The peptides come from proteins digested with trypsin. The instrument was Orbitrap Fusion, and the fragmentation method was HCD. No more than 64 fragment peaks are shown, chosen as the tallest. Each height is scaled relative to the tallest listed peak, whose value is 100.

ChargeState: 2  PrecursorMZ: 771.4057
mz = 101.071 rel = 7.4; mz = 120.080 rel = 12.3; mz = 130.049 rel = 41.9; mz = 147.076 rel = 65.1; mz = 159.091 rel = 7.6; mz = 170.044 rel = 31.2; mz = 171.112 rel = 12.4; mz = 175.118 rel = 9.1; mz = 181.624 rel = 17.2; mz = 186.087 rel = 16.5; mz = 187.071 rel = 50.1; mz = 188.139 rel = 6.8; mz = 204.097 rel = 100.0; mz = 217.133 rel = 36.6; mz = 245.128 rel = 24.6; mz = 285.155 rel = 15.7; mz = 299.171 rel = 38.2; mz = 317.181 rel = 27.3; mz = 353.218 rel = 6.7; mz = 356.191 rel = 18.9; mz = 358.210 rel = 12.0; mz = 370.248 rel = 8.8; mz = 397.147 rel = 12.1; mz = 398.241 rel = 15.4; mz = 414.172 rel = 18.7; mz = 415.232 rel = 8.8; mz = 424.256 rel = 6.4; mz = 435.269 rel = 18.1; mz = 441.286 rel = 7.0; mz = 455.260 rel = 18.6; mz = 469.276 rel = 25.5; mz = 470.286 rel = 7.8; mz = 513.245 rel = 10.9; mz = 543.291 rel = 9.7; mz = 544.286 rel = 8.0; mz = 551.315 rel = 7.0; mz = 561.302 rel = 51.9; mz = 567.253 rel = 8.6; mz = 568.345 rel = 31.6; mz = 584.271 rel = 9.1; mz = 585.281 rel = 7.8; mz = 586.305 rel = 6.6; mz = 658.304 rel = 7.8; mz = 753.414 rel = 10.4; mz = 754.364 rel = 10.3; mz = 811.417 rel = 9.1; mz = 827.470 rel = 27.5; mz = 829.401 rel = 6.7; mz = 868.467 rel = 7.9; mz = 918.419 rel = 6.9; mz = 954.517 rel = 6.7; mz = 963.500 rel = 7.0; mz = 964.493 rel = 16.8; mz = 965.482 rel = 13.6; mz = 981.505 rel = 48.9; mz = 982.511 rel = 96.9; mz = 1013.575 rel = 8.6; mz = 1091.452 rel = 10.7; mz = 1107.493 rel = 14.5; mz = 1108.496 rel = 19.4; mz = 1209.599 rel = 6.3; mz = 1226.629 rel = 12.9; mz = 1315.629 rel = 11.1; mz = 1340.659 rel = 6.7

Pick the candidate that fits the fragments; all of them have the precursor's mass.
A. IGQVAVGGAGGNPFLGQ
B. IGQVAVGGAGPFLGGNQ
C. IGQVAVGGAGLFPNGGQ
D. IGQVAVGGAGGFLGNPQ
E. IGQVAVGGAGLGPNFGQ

A, which is IGQVAVGGAGGNPFLGQ.

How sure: secure
Ion assignments: 101.071 -> imm Q, 120.080 -> imm F, 130.049 -> y1-NH3, 147.076 -> y1, 171.112 -> b2, 186.087 -> y2-H2O, 187.071 -> y2-NH3, 204.097 -> y2, 217.133 -> internal PF-CO, 245.128 -> internal PF, 285.155 -> internal GQV, 299.171 -> b3, 317.181 -> y3, 356.191 -> internal GQVA, 358.210 -> internal PFL, 398.241 -> b4, 415.232 -> internal PFLG, 469.276 -> b5, 551.315 -> b6-NH3, 561.302 -> y5, 568.345 -> b6, 963.500 -> b12-H2O, 981.505 -> b12